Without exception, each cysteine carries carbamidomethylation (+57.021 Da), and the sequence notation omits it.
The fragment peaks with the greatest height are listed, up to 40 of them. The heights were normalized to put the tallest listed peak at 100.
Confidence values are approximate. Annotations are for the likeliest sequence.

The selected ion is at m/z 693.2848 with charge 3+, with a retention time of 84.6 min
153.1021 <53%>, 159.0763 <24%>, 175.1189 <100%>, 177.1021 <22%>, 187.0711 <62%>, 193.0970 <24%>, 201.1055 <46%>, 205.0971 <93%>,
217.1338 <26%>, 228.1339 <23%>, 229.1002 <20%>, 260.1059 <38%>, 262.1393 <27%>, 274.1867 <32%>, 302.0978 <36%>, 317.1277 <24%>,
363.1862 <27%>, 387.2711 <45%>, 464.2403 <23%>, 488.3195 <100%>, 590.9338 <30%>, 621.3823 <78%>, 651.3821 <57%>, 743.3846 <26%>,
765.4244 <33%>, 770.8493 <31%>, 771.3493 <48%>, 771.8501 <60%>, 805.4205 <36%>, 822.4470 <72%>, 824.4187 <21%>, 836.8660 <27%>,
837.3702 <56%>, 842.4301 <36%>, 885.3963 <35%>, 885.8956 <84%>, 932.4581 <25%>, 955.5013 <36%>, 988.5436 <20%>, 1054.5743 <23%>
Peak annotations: 175.1189 -> y1
Rank 1: EENMTAYEMMLSESQER (uncertain)
Neutral mass: 2076.833 Da

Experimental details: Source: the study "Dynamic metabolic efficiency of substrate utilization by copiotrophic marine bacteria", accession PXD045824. Species in the dataset: Alteromonas macleodii and Ruegeria pomeroyi DSS-3. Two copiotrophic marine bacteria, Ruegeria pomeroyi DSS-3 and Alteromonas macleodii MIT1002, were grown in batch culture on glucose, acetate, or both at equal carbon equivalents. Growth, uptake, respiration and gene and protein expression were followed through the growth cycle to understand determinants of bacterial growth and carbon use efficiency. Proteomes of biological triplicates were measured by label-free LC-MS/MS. The sample: strain: DSS-3; material: cells; medium: glucose + acetate. The protease here was trypsin. MS used: Orbitrap Fusion.